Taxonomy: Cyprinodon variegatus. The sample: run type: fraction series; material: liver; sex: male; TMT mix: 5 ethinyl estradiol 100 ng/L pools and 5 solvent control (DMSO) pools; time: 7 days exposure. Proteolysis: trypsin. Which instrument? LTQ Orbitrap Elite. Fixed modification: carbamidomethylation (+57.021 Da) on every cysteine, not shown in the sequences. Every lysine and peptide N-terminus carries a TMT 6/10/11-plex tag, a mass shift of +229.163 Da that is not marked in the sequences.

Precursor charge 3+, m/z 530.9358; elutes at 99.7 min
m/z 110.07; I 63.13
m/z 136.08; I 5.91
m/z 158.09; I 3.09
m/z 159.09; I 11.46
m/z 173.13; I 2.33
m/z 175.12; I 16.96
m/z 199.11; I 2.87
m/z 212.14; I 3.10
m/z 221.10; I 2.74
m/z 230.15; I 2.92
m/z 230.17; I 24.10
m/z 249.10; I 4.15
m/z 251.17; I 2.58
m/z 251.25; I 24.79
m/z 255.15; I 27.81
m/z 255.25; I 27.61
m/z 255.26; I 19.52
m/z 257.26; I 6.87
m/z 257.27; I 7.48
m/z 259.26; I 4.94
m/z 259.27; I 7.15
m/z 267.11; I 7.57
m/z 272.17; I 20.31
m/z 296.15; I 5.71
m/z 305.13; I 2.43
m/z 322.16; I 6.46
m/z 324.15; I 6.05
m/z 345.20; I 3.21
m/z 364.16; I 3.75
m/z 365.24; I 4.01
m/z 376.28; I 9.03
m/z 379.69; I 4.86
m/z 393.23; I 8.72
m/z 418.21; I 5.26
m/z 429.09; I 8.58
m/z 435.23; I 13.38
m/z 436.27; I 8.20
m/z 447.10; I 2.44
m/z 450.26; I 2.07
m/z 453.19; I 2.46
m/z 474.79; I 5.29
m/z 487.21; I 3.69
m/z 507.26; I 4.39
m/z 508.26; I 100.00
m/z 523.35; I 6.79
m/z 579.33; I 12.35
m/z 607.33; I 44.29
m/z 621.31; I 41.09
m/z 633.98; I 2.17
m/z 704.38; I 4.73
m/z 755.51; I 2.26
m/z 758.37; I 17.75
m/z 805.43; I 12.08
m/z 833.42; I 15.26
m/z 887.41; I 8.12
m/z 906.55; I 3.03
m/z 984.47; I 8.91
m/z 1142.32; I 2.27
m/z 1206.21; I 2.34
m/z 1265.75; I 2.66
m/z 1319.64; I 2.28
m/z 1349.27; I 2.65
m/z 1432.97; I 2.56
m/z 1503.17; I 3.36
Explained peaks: 175.12 y1 +R, 272.17 y2 +P, 435.23 y3 +Y, 621.31 y4 +W, 758.37 y5 +H, 379.69 y5^2, 887.41 y6 +E, 984.47 y7 +P, 393.23 b1 +Y, 508.26 b2 +D, 607.33 b3 +V, 704.38 b4 +P, 833.42 b5 +E, 1319.64 b8 +HWY, 158.09 y1-NH3, 255.15 y2-NH3, 418.21 y3-NH3, 365.24 a1, 579.33 a3, 805.43 a5, 249.10 int(EH-H2O), 267.11 int(EH), 296.15 int(HW-CO), 324.15 int(HW), 364.16 int(PEH), 453.19 int(EHW), 487.21 int(HWY), 110.07 immonium H, 136.08 immonium Y, 159.09 immonium W, 230.17 intact tag
Peptide: YDVPEHWYPR 99%
Modified residues: only the fixed ones
Molecular formula: C73[13C]4H104N17[15N]O19
Mass error: +1.6 ppm
Share of listed intensity explained: 72%
Protein: glutathione transferase (A0A3Q2C7C9)
Protein positions: 66-75
Protein's organism: Cyprinodon variegatus
Precursor neutral mass: 1589.786 Da